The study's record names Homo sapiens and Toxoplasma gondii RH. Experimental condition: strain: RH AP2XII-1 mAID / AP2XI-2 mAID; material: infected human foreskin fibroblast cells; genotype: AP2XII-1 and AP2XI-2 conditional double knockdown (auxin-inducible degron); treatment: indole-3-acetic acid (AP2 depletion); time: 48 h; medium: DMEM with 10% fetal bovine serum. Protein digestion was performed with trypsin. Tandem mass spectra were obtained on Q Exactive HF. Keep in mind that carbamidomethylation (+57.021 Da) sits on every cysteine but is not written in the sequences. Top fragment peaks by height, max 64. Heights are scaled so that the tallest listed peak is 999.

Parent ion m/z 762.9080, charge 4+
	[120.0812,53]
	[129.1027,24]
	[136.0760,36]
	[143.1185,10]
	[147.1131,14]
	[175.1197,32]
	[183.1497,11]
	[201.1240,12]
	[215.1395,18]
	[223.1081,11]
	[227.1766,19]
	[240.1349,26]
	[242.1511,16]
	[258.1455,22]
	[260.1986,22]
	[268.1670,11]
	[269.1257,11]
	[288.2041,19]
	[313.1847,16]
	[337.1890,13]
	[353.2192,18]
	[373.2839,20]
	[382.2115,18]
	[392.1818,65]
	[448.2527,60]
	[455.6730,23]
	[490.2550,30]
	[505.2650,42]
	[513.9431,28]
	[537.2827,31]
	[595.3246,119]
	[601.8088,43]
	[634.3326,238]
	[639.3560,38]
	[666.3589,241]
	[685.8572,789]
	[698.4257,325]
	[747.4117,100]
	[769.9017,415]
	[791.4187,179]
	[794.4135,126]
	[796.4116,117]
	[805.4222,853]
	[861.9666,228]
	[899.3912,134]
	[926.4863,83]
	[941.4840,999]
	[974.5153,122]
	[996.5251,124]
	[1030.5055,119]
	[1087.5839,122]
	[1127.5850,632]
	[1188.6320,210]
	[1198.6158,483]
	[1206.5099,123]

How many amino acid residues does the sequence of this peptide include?
It has 29 residues.

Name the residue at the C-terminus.
R = arginine.

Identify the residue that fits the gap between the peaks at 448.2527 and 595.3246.
The gap comes to 147.0719. The residue that fits is phenylalanine (F), residue mass 147.0684.

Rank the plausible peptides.
KSEGFRPDLATPAPAALQASVFQAFSSVR (0.98)

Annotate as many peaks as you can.
941.48 y8
805.42 b16^2
685.86 b13^2
1127.59 y10
1198.62 y11
769.90 b15^2
666.36 y6
861.97 b17^2
791.42 y15^2
794.41 y7
996.53 b20-NH3^2
974.52 y19^2
595.32 y5
796.41 b16-H2O^2
448.25 y4
120.08 imm. F
601.81 b11^2
175.12 y1
537.28 b16^3
240.13 int(APA)
258.15 int(ASV)
353.22 int(PAAL)
313.18 int(ALQ)
242.15 int(LQ)
337.19 int(PAPA)